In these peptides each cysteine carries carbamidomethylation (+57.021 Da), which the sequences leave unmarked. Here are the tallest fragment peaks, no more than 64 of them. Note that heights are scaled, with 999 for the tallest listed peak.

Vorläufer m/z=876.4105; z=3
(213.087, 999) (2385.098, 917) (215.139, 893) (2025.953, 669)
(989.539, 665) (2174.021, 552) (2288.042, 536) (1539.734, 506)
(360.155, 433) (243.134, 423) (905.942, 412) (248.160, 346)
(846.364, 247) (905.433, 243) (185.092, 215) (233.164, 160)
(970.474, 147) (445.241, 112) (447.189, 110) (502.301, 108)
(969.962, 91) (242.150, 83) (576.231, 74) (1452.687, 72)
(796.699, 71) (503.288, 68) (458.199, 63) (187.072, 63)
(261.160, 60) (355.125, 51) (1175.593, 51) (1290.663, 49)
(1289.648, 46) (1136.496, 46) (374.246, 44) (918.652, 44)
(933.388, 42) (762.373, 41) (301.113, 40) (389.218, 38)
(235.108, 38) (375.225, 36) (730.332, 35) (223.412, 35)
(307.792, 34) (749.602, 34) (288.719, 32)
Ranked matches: {"LEPDFSEGNVSYNADGTLNRAETK": "high, 90%"}
Mods: none
Elemental formula: C111H171N31O43
Monoisotopic mass: 2626.2147 Da
Precursor error: -1.9 ppm
Bond coverage: 11 of 23
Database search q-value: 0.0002
Source protein: Putative electron transfer flavoprotein, subunit beta (etfB, A0A060HJ67)
Location: 12-35
Taxon: Nitrososphaera viennensis
Neutral mass: 2626.210 Da
Peaks accounted for: internal PD-CO 185.092 | internal EG 187.072 | internal PD 213.087 | a2 215.139 | internal FS 235.108 | b2 243.134 | y2 248.160 | internal EGN 301.113 | internal PDF 360.155 | internal PDFS 447.189 | internal PDFSE 576.231 | y17 2+ 905.433 | y17 2+ isotope 905.942 | y18 2+ 969.962 | y9 989.539 | y11 1175.593 | y12 1289.648 | y13 1452.687 | y14 1539.734 | y19 2025.953 | y21 2288.042 | y22 2385.098

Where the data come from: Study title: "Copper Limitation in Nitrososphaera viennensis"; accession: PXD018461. The sample under study is from Nitrososphaera viennensis EN76. Biomass filtered, bead-beating lysis, TRIzol protein extraction, methanol/acetone wash, in-solution Lys-C/trypsin digestion, desalting; 0.5 µg peptides on EASY-Spray C18, label-free DDA HCD on Q Exactive Plus. The sample: strain: EN76; material: cells; treatment: copper limitation (TETA chelator); time: 13 days; extract: TRIzol protein extract. Proteins were cut into peptides with trypsin. MS instrument: Q Exactive Plus. Fragment m/z values are singly charged equivalents where a charge could be assigned, and as recorded otherwise.